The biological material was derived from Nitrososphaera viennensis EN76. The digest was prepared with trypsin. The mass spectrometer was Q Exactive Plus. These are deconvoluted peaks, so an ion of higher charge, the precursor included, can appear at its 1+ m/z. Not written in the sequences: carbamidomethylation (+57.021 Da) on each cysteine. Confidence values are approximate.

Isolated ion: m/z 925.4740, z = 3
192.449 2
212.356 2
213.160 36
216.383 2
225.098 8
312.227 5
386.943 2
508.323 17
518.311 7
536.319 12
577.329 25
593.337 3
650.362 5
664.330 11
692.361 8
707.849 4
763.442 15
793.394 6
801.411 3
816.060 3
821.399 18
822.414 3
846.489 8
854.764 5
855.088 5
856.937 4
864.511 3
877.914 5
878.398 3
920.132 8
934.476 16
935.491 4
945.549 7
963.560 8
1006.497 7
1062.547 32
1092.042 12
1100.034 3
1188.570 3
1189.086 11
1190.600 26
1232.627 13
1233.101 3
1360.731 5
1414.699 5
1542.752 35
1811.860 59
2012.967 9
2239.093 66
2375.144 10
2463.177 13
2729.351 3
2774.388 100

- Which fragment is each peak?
  b2+ = 213.160; int. SH = 225.098; b3+ = 312.227; a5+ = 508.323; b5-H2O+ = 518.311; b5+ = 536.319; y5+ = 577.329; b6+ = 593.337; b7+ = 650.362; y11++ = 664.330; y6+ = 692.361; y12++ = 707.849; b8+ = 763.442; y7+ = 821.399; b9-H2O+ = 846.489; b18++ = 856.937; b9+ = 864.511; y16++ = 877.914; y8+ = 934.476; b10-H2O+ = 945.549; b10+ = 963.560; y19++ = 1006.497; y9+ = 1062.547; y23++ = 1188.570; y10+ = 1190.600; b15+ = 1360.731; y12+ = 1414.699; y14+ = 1542.752; y17+ = 1811.860; y22+ = 2239.093; y24+ = 2463.177; precursor+ = 2774.388

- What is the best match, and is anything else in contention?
  LVVSHGGLTVGPDGASHQQIEDLSTTR [firm, 99%]